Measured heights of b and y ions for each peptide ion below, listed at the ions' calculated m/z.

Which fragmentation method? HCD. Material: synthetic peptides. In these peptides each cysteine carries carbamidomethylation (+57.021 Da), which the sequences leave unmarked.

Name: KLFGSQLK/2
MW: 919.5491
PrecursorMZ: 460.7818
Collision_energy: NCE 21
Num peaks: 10
147.113 9 y1
242.186 14 b2
260.197 5 y2
389.255 3 b3
475.287 2 y4
532.309 15 y5
661.367 6 b6
679.377 100 y6
774.451 12 b7
792.461 77 y7

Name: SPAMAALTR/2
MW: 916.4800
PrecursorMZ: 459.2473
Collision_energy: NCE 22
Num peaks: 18
175.119 4 y1
185.092 38 b2
256.129 54 b3
276.167 8 y2
331.686 2 y6(2+)
367.205 7 y7(2+)
387.170 26 b4
389.251 19 y3
415.731 83 y8(2+)
458.207 20 b5
460.288 49 y4
529.244 7 b6
531.325 100 y5
642.328 3 b7
662.365 62 y6
733.403 77 y7
743.376 2 b8
830.455 2 y8

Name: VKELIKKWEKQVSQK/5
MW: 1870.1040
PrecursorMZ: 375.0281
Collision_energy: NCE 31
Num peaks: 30
147.113 62 y1
181.605 3 y3(2+)
228.171 14 b2
231.140 2 y4(2+)
275.171 15 y2
295.169 3 y5(2+)
357.213 24 b3
359.216 7 y6(2+)
362.203 100 y3
387.552 3 y9(3+)
420.289 2 b7(2+)
423.738 4 y7(2+)
428.268 9 b10(3+)
430.251 17 y10(3+)
461.272 39 y4
467.945 11 y11(3+)
470.297 12 b4
470.954 7 b11(3+)
505.640 8 y12(3+)
516.777 15 y8(2+)
548.654 11 y13(3+)
580.825 18 y9(2+)
589.330 16 y5
641.898 7 b10(2+)
644.872 11 y10(2+)
701.414 7 y11(2+)
705.927 4 b11(2+)
717.425 6 y6
846.468 4 y7
1032.547 4 y8